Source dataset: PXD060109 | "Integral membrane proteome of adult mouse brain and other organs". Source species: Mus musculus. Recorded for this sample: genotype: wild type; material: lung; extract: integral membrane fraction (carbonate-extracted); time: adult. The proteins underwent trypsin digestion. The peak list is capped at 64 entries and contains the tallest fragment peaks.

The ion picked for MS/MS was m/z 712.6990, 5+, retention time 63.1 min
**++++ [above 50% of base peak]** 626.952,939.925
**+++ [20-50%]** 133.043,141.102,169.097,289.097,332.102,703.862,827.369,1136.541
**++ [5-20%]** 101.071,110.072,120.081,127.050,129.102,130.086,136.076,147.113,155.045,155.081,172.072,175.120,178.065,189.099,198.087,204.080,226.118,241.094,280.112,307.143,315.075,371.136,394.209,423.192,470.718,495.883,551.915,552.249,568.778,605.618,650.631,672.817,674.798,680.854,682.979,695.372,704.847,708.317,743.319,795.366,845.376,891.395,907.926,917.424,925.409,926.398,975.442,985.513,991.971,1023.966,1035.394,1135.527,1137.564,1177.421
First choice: GNC[Carbamidomethyl]FC[Carbamidomethyl]YGHASQC[Carbamidomethyl]APAPGAPAHAEGM[Oxidation]VHGAC[Carbamidomethyl]IC[Carbamidomethyl]K (prob. 90%)
Mods: carbamidomethylation on C3, carbamidomethylation on C5, carbamidomethylation on C12, oxidation on M25, carbamidomethylation on C30 and carbamidomethylation on C32
Monoisotopic mass: 3558.4567 Da
Precursor error: +0.5 ppm
Matched intensity: 72%
Cleavages seen: 13 of 32
Protein: Laminin subunit beta-2 (Lamb2, Q61292)
Location: 284-316
Species: Mus musculus
Order not shown by the fragments: G1-N2, F4-A13, G17-A18, P19-A20, A22-V26, G28-I31
Marked peaks: 101.07 imm(Q), 110.07 imm(H), 120.08 imm(F), 129.10 y_1-H2O, 130.09 y_1-NH3, 133.04 imm(C(cam)), 136.08 imm(Y), 141.10 internal AP-CO, 147.11 y_1, 155.05 b_2-NH3, 155.08 internal PG, 169.10 internal AP, 172.07 b_2, 226.12 internal APG, 289.10 internal QC[Carbamidomethyl], 307.14 y_2, 315.08 b_3-NH3, 332.10 b_3, 394.21 internal PAPGA, 423.19 y_7(2+), 495.88 y_13(3+), 551.92 y_15(3+), 552.25 y_15(3+) iso1, 626.95 y_18(3+), 650.63 y_19(3+), 674.80 y_12(2+), 682.98 y_20(3+), 708.32 y_6, 743.32 y_13(2+), 795.37 y_15-CH4SO(2+), 827.37 y_15(2+), 845.38 y_7, 891.40 y_17(2+), 907.93 y_18-CH4SO(2+), 939.93 y_18(2+), 975.44 y_19(2+), 991.97 y_20-CH4SO(2+), 1023.97 y_20(2+)